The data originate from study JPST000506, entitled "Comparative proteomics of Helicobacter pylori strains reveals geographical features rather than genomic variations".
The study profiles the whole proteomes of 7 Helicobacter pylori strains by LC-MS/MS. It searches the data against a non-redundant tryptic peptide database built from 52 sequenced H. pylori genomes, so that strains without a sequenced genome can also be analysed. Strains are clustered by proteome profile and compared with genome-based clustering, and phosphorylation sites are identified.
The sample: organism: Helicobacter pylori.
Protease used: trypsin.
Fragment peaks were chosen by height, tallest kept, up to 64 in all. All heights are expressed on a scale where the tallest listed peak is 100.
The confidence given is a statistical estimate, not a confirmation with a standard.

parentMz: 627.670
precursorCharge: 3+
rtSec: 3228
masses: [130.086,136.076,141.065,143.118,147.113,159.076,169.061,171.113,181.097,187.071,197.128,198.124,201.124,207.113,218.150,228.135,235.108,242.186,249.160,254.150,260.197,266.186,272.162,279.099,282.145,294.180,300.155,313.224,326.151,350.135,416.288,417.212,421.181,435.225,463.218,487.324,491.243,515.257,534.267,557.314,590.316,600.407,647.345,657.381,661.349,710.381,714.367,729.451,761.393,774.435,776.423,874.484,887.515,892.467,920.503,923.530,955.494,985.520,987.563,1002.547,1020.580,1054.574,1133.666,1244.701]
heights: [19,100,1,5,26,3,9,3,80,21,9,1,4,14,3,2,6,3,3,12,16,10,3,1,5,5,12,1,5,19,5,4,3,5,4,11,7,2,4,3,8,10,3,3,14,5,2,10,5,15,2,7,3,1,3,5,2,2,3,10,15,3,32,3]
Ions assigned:
147.11	y1 +K
260.20	y2 +I
416.29	y4 +GV
487.32	y5 +A
600.41	y6 +I
729.45	y7 +E
923.53	y9 +GH
1020.58	y10 +P
1133.67	y11 +I
187.07	b2 +EG
300.16	b3 +I
463.22	b4 +Y
130.09	y1-NH3
242.19	y2-H2O
169.06	b2-H2O
282.15	b3-H2O
159.08	a2
272.16	a3
435.23	a4
143.12	GI-CO internal
171.11	GI internal
228.14	AGV internal
421.18	PGHE internal
534.27	PGHEI internal
136.08	immonium Y
Best candidate: EGIYPM[Carbamidomethyl]IPGHEIAGVIK
Probability: 75%